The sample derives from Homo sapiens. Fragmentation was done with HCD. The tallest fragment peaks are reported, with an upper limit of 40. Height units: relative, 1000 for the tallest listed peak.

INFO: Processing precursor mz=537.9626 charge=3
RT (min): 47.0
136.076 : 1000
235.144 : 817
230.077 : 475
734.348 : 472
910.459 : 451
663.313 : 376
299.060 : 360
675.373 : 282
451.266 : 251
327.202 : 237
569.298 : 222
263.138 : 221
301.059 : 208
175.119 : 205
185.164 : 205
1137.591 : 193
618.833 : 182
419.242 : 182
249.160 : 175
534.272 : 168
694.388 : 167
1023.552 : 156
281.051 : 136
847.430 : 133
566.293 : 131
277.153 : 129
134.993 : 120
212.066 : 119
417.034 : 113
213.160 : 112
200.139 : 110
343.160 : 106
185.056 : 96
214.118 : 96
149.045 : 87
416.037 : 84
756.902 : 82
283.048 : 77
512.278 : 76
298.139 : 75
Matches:
- VYLVNLSEKDYIR (prob. 0.99)
Mods: none
Elemental formula: C74H118N18O22
Monoisotopic mass: 1610.8668 Da
Intensity explained: 61%
Observed mass: 1610.866 Da
Ions assigned:
imm Y	136.076
a2	235.144
y7	910.459
y11(2+)	675.373
y3	451.266
int LVN	327.202
y9(2+)	569.298
b2	263.138
y1	175.119
int LV-CO	185.164
y9	1137.591
y10(2+)	618.833
int YL-CO	249.160
y5	694.388
y8	1023.552
y4	566.293
int YL	277.153
int LV	213.160
int VN	214.118
y12(2+)	756.902
y8(2+)	512.278